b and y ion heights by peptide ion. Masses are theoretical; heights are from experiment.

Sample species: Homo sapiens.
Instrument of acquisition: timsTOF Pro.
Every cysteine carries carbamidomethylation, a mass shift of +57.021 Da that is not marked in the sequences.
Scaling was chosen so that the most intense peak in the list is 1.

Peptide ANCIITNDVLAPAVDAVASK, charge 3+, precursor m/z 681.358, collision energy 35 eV
(346.118 0.50) b3;
(404.250 0.42) y4;
(429.240 1.00) y9 2+;
(459.202 0.59) b4;
(464.759 0.49) y10 2+;
(475.287 0.37) y5;
(572.286 0.41) b5;
(590.314 0.35) y6;
(673.334 0.52) b6;
(685.370 0.38) y14 2+;
(689.383 0.40) y7;
(760.420 0.42) y8;
(787.377 0.26) b7;
(857.473 0.47) y9;
(902.404 0.77) b8;
(928.510 0.49) y10;
(1001.472 0.31) b9;
(1041.594 0.34) y11

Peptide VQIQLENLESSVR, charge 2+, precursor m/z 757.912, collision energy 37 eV
(228.134 1.00) b2;
(274.187 0.83) y2;
(341.218 0.64) b3;
(361.219 0.62) y3;
(448.251 0.30) y4;
(469.277 0.77) b4;
(577.294 0.48) y5;
(582.361 0.72) b5;
(690.378 0.67) y6;
(711.404 0.51) b6;
(804.421 0.47) y7;
(825.446 0.37) b7;
(933.464 0.95) y8;
(1046.548 0.89) y9;
(1154.605 0.41) b10;
(1174.606 0.65) y10;
(1287.690 0.33) y11

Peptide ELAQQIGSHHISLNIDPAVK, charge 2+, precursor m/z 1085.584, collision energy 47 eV
(414.271 0.75) y4;
(570.288 1.00) b5;
(756.425 0.47) y7;
(1069.625 0.70) y10;
(1343.743 0.87) y12